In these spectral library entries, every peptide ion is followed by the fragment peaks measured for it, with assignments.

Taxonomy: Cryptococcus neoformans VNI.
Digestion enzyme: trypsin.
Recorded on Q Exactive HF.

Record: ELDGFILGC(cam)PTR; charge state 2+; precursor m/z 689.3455
72.081	30	?
84.045	25	Imm-E-18
86.097	183	Imm-L/I
88.040	49	Imm-D
102.055	66	a1
120.081	190	Imm-F
143.118	37	internal LG-28
171.113	37	internal LG
173.056	24	internal DG
175.119	72	y1
177.103	27	internal GF-28
191.066	35	?
197.128	174	?
205.097	36	internal GF
215.139	685	a2
225.123	301	b2-18
227.175	22	internal IL
233.165	29	internal FI-28
243.134	213	b2
261.160	21	internal FI
274.119	25	?
276.167	29	y2
277.119	19	?
286.138	18	internal LDG
292.129	35	?
317.185	19	?
318.181	76	internal GFI
320.124	180	internal DGF
334.138	33	?
340.150	198	b3-18
345.180	39	?
356.193	29	y3-17
356.217	26	?
358.159	59	b3
373.219	403	y3
387.201	22	?
390.202	20	?
397.171	314	b4-18
405.212	43	?
415.182	56	b4
431.264	36	internal GFIL
433.208	122	internal LDGF
447.222	23	?
449.166	105	?
460.209	22	?
498.234	65	?
516.245	258	?
518.234	18	?
526.228	28	?
533.250	186	y4
534.254	205	a5
544.239	330	b5-18
546.291	33	?
562.251	216	b5
590.271	999	y5
629.329	30	?
630.317	22	?
647.340	20	a6
657.322	71	b6-18
675.336	75	b6
703.354	565	y6
713.156	25	?
713.223	36	?
816.437	172	y7
How sure: near certain

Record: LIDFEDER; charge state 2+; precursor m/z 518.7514
55.055	14	?
70.066	11	?
72.081	299	?
84.081	12	?
86.097	847	Imm-L/I
120.081	34	Imm-F
129.102	62	?
147.113	14	?
169.097	16	?
171.149	20	?
175.119	39	y1
186.123	12	?
197.091	11	?
199.144	12	?
199.180	999	a2
213.427	53	?
213.439	16	?
214.118	24	?
227.175	261	b2
229.118	18	internal ID
230.077	10	?
235.108	16	internal DF-28
261.156	18	?
263.102	12	internal DF
304.161	156	y2
342.202	92	b3
389.212	11	?
419.188	31	y3
488.281	12	?
548.230	52	y4
695.298	87	y5
727.865	12	?
810.325	258	y6
923.409	11	y7
How sure: near certain